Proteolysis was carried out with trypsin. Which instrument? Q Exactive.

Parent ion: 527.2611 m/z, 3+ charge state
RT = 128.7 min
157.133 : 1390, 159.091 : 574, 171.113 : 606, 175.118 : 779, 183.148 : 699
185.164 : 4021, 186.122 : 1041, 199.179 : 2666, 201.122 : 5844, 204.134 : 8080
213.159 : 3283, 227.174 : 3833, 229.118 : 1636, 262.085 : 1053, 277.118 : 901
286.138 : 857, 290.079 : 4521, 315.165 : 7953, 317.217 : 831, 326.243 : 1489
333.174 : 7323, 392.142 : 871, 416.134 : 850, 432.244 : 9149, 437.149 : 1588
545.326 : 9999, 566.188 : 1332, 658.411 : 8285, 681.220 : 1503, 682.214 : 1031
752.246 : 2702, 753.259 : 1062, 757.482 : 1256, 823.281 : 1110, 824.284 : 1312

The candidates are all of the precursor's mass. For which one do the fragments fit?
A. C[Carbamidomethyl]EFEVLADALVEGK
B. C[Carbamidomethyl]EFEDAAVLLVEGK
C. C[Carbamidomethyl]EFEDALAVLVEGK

B (C[Carbamidomethyl]EFEDAAVLLVEGK).

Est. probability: 99%
What each peak is: y5+ 545.33; y4+ 432.24; y6+ 658.41; y2+ 204.13; y3-H2O+ 315.17; y3+ 333.17; internal-VE-CO 201.12; b2+ 290.08; internal-VL-CO 185.16; internal-LL 227.17; internal-VL 213.16; b6+ 752.25; internal-LL-CO 199.18; internal-VE 229.12; b3+ 437.15; b5+ 681.22; internal-VLL 326.24; b4+ 566.19; y7+ 757.48; b7+ 823.28; a2+ 262.09; y2-H2O+ 186.12; internal-EF 277.12; internal-FED 392.14; internal-VEG 286.14; internal-AV 171.11